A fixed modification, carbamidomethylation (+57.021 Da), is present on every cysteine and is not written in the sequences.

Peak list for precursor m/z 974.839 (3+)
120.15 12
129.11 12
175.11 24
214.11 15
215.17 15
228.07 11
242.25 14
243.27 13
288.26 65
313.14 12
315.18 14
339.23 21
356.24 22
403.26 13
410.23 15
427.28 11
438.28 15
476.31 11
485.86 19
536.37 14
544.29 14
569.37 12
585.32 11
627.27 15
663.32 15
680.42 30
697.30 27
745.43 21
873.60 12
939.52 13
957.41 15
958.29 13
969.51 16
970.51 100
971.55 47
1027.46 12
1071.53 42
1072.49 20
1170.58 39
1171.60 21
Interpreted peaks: 175.11 is y1 +R, 288.26 is y2 +L, 403.26 is y3 +D, 745.43 is y6 +TQI, 873.60 is y7 +Q, 970.51 is y8 +P, 485.86 is y8^2, 1071.53 is y9 +T, 536.37 is y9^2, 1170.58 is y10 +V, 957.41 is y18^2, 242.25 is b2 +QL, 356.24 is b3 +N, 569.37 is b5 +VN, 697.30 is b6 +Q, 339.23 is b3-17, 438.28 is b4-17, 680.42 is b6-17, 214.11 is a2, 427.28 is a4, 627.27 is y5-17 or b11^2, 120.15 is imm(F), 971.55 is y8 iso1, 1072.49 is y9 iso1, 1171.60 is y10 iso1
Best candidate: QLNVNQPNTPFGGGQTVVTPQTQIDLR
Reliability: high, 99%
Modifications: none
Elemental formula: C126H204N38O42
Monoisotopic mass: 2921.4995 Da
Intensity explained: 77%
Neutral mass: 2921.495 Da

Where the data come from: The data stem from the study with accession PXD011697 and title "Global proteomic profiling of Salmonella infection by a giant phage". Recorded for this sample: organism: Salmonella enterica serovar Typhimurium; material: cells; medium: M9CA medium with glucose. Protease: trypsin. Measured on Orbitrap Fusion Lumos. MS2 resolution: low (0.5 m/z tolerance).